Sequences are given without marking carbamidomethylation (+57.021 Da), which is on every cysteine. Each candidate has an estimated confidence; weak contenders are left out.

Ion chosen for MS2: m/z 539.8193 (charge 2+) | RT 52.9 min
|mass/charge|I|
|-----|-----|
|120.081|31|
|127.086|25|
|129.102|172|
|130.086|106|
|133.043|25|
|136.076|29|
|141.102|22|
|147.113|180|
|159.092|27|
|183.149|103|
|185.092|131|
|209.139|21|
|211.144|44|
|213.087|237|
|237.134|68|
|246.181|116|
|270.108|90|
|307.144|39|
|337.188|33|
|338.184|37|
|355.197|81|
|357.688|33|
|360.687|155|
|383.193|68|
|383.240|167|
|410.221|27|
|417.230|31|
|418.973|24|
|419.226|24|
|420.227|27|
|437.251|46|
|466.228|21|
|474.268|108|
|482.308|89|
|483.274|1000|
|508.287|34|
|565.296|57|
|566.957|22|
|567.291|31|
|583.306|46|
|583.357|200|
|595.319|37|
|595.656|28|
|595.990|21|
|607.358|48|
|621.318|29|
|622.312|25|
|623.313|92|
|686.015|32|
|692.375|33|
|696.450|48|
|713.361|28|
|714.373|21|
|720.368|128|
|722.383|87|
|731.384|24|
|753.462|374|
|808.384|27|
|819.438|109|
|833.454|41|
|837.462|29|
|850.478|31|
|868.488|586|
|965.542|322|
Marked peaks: 147.113 (y1), 246.181 (y2), 383.240 (y3), 482.308 (y4), 583.357 (y5), 753.462 (y7), 868.488 (y8), 965.542 (y9), 483.274 (y9++), 211.144 (b2), 383.193 (b4), 833.454 (b8), 417.230 (b8++), 129.102 (y1-H2O), 130.086 (y1-NH3), 850.478 (y8-H2O), 474.268 (y9-H2O++), 183.149 (a2), 355.197 (a4), 185.092 (internal PD-CO), 209.139 (internal VH-CO), 213.087 (internal PD), 237.134 (internal VH), 270.108 (internal PDG), 338.184 (internal TVH), 437.251 (internal TVHV), 583.306 (internal PDGLTV)
Sequence: IPDGLTVHVK (prob. 0.90)
Molecular formula: C49H83N13O14
Mass error: +5.4 ppm
Cleavages seen: 9 of 9
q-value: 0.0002
From protein: Large ribosomal subunit protein uL6 (LOC113497792, A0A7E5VYY3)
Protein positions: 12-21
Protein's organism: Trichoplusia ni
Measured neutral mass: 1077.624 Da
Residues whose order the peaks leave open: none

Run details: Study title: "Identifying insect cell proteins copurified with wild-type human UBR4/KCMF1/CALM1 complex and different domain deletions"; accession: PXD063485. In terms of species, the sample is from Trichoplusia ni. Sample details: strain: High Five cells; material: purified recombinant human UBR4/KCMF1/CALM1 complex with copurified insect proteins; extract: HisTrap affinity and size-exclusion purification. The proteins were cleaved with trypsin. Instrument and fragmentation method: Orbitrap Exploris 480, HCD.